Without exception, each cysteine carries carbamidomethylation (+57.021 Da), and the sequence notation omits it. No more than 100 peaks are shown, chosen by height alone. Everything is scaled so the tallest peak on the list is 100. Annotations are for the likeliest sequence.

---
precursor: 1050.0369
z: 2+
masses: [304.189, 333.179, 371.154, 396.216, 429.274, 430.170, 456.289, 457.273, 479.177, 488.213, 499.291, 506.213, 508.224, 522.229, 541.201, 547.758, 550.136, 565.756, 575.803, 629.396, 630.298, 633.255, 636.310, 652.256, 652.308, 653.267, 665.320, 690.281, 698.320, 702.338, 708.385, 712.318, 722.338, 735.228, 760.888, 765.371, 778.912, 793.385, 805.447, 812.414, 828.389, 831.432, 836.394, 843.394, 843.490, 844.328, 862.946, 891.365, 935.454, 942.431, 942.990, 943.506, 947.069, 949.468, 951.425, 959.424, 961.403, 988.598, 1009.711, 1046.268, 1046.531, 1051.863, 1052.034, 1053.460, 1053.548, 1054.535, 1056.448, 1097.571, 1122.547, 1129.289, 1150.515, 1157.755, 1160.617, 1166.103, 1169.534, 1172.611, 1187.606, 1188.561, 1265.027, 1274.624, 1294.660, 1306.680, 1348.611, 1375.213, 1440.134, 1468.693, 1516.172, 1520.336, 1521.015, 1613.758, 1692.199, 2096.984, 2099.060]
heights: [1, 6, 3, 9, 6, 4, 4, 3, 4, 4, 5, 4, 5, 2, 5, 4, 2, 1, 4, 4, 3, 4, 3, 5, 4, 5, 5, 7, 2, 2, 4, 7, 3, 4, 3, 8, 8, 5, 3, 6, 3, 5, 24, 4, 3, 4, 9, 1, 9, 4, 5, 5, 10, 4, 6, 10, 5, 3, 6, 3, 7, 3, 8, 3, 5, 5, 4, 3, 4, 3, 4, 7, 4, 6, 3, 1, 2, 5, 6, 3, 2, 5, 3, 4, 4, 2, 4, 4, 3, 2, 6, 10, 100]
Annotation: 836.394 y6 | 949.468 y7 | 1046.531 y8 | 1306.680 y10 | 778.912 y12²⁺ | 793.385 b8 | 1053.548 b10 | 575.803 b11²⁺ | 2099.060 prec
Hits:
1. GVSSPDHIFLPIPNWEYK: 90%
Calculated monoisotopic mass: 2098.0524 Da
Cleavages seen: 5 of 17
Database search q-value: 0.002
Protein match: Integrin alpha-V (Itgav, P43406)
Protein's organism: Mus musculus

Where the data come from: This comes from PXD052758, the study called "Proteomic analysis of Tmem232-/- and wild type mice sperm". The analysed material came from Mus musculus. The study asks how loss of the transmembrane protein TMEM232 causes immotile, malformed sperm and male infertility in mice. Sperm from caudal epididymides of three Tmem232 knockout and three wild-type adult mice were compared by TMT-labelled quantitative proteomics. The sample: material: sperm from caudal epididymis; time: 8 weeks old; multiplexed genotypes: Tmem232 knockout and wild type. The protease here was trypsin. Mass spectrometer: timsTOF Pro. Multiply charged fragments may be listed at their singly charged m/z, since the data were charge-deconvoluted.